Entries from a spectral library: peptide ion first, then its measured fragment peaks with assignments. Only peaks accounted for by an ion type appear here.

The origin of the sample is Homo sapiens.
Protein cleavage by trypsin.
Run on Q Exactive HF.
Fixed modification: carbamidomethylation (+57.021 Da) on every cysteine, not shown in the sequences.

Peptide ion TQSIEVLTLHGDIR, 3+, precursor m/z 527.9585
101.071; 3 [imm. Q]
102.055; 2 [imm. E]
110.071; 16 [imm. H]
173.128; 42 [int(SI-CO)]
175.119; 13 [y1]
183.112; 2 [int(SI-H2O)]
187.143; 2 [int(LT-CO)]
201.123; 34 [int(SI)]
212.102; 4 [b2-H2O]
213.086; 3 [b2-NH3]
215.138; 4 [int(LT)]
229.119; 9 [int(EV)]
230.113; 31 [b2]
243.134; 11 [int(IE)]
271.177; 3 [y2-NH3]
288.202; 100 [y2]
299.159; 8 [y5++]
310.114; 6 [int(HGD)]
312.157; 2 [int(SIE-H2O)]
317.143; 3 [b3]
330.165; 24 [int(SIE)]
342.201; 7 [int(IEV)]
406.228; 2 [y7++]
429.233; 8 [int(SIEV)]
460.251; 16 [y4]
512.294; 2 [y9++]
567.816; 4 [y10-H2O++]
576.826; 3 [y10++]
597.309; 28 [y5]
710.393; 17 [y6]
811.438; 34 [y7]
924.519; 23 [y8]
1023.594; 10 [y9]
1152.631; 11 [y10]
Estimated probability: 99%